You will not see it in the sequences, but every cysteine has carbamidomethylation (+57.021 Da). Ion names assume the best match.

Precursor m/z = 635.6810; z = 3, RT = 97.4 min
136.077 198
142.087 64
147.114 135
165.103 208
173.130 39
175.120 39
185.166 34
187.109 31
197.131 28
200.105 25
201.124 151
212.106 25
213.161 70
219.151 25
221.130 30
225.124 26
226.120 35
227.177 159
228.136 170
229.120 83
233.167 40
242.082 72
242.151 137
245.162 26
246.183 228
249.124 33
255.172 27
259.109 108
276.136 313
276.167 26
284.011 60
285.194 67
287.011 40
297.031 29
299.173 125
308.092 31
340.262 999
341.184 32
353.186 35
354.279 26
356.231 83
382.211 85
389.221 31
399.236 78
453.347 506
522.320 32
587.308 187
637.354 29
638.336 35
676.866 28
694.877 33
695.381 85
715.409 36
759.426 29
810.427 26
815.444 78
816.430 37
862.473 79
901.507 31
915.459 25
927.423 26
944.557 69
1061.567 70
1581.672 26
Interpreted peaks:
y1 +K: 147.114
y2 +V: 246.183
y5 +PED: 587.308
y6 +K: 715.409
y7 +F: 862.473
y9 +AQ: 1061.567
y11++ +DV: 638.336
y12++ +L: 694.877
y14++ +LQ: 815.444
b2 +FQ: 276.136
b3 +L: 389.221
b2-NH3: 259.109
int(VAQ): 299.173
Interpretation: FQLQLDVAQFKPEDVK
Chance of being right: 0.99
Molecular formula: C88H137N21O26 | Intensity explained: 25% | Backbone bonds with an ion: 10 of 15 | Neutral mass: 1904.021 Da

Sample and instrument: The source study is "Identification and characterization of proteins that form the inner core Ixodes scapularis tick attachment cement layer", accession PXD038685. Species in the dataset: Ixodes scapularis and Oryctolagus cuniculus. Proteins were cut into peptides with trypsin. Measured on Q Exactive HF.